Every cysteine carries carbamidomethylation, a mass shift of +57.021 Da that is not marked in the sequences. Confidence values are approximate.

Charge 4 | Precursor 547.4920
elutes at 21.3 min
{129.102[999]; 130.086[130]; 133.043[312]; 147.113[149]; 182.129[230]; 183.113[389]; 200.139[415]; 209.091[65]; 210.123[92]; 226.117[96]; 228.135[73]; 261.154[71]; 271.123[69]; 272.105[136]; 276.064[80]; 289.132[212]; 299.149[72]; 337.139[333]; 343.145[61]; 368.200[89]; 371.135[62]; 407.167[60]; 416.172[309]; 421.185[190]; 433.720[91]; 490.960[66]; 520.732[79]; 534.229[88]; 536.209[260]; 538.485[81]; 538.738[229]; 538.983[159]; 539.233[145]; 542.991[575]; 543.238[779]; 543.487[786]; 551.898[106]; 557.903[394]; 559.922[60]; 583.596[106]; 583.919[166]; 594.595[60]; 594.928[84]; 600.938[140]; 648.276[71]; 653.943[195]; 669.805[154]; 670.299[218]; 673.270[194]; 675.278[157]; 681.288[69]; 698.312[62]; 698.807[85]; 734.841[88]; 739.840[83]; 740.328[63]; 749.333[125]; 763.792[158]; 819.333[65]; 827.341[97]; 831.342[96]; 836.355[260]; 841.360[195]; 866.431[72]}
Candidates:
#1 QVCKPRNPCTDGTHDCNK (90%)
Chemical formula: C85H139N31O31S3
Backbone bonds with an ion: 8 of 17
From protein: Thrombospondin-1 (THBS1, P07996)
Residues whose order the peaks leave open: Q1-V2, C3-K4, P5-D11, G12-T13
Peak labels:
* 129.102 = y1-H2O
* 543.487 = parent-NH3++++ isotope
* 543.238 = parent-NH3++++
* 542.991 = parent-H2O++++
* 200.139 = a2
* 557.903 = y14+++
* 337.139 = y5++
* 133.043 = Imm-C(cam)
* 416.172 = y7++
* 836.355 = y14++
* 536.209 = y4
* 670.299 = b11-NH3++
* 289.132 = CK internal
* 653.943 = y16+++
* 673.270 = y5
* 421.185 = y3
* 669.805 = b11-H2O++
* 147.113 = y1
* 130.086 = y1-NH3
* 749.333 = b13-NH3++
* 827.341 = y14-H2O++
* 831.342 = y7
* 210.123 = b2-H2O
* 433.720 = b7-NH3++
* 368.200 = PRN internal
* 698.807 = b12-NH3++
* 276.064 = DC internal
* 228.135 = b2
* 866.431 = b7-NH3
* 261.154 = y2
* 371.135 = b3-NH3
* 698.312 = b12-H2O++
* 407.167 = y7-H2O++

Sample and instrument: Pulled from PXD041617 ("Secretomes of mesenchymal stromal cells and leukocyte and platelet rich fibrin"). Sample from Homo sapiens. Sample conditions: material: L-PRF conditioned medium; extract: conditioned medium, 3 kDa ultrafiltration. The peptides result from digestion with trypsin. Fragmentation was carried out by HCD, with LTQ Orbitrap Elite as the instrument.